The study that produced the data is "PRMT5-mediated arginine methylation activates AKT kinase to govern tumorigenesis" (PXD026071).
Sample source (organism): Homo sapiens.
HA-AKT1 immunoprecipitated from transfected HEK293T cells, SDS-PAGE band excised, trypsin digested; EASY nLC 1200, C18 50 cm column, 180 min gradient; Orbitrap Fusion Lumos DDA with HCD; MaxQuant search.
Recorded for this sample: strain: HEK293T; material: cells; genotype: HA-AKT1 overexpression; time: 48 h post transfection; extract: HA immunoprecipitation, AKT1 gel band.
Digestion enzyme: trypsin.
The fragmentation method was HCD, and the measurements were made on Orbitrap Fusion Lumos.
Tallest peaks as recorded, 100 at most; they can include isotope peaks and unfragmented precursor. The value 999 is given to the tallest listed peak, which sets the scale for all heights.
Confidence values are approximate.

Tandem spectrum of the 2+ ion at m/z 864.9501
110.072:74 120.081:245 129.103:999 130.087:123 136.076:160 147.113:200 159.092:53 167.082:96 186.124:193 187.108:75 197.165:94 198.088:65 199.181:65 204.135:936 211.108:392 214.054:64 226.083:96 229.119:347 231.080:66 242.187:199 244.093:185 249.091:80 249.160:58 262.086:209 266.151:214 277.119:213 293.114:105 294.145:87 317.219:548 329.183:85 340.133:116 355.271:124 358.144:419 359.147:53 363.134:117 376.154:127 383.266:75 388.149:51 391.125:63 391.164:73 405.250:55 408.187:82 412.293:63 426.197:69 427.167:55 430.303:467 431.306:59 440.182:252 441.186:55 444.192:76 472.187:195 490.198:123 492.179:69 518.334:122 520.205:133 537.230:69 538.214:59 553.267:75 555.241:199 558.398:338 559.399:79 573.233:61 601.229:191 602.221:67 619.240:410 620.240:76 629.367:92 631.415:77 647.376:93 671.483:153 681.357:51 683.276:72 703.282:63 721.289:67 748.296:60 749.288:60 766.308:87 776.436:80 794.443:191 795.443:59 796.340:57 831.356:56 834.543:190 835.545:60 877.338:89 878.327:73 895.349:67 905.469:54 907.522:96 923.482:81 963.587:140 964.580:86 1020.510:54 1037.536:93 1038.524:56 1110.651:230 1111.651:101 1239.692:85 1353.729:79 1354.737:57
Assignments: 120.081 (immonium F), 129.103 (y1-H2O), 130.087 (y1-NH3), 136.076 (immonium Y), 147.113 (y1), 186.124 (y2-H2O), 187.108 (y2-NH3), 204.135 (y2), 211.108 (b2-H2O), 226.083 (NE-H2O internal), 229.119 (b2), 231.080 (TM[+15.9949]-H2O internal), 242.187 (LK internal), 244.093 (NE internal), 249.091 (TM[+15.9949] internal), 262.086 (M[+15.9949]N internal), 277.119 (EF internal), 293.114 (EY internal), 317.219 (y3), 355.271 (LKL internal), 358.144 (b3-H2O), 359.147 (b3-H2O isotope), 363.134 (TM[+15.9949]N internal), 376.154 (b3), 391.164 (NEF internal), 405.250 (YLK internal), 412.293 (y4-H2O), 426.197 (b4-CH4SO), 430.303 (y4), 431.306 (y4 isotope), 440.182 (FEY internal), 441.186 (FEY internal isotope), 472.187 (b4-H2O), 490.198 (b4), 492.179 (TM[+15.9949]NE internal), 518.334 (YLKL internal), 520.205 (NEFE internal), 553.267 (FEYL internal), 555.241 (b5-CH4SO), 558.398 (y5), 559.399 (y5 isotope), 601.229 (b5-H2O), 619.240 (b5), 620.240 (b5 isotope), 671.483 (y6), 748.296 (b6-H2O), 749.288 (b6-NH3), 766.308 (b6), 831.356 (b7-CH4SO), 834.543 (y7), 835.545 (y7 isotope), 877.338 (b7-H2O), 878.327 (b7-NH3), 895.349 (b7), 963.587 (y8), 1110.651 (y9), 1111.651 (y9 isotope), 1239.692 (y10)
Ranked matches:
1. [+27.9949]-VTM[+15.9949]NEFEYLKLLGK | 80%
2. VT[+27.9949]M[+15.9949]NEFEYLKLLGK | 5%
These differ only in where the modification sits.
Protein: RAC-alpha serine/threonine-protein kinase (AKT1, P31749)
Position in protein: 145-158
Taxon: Homo sapiens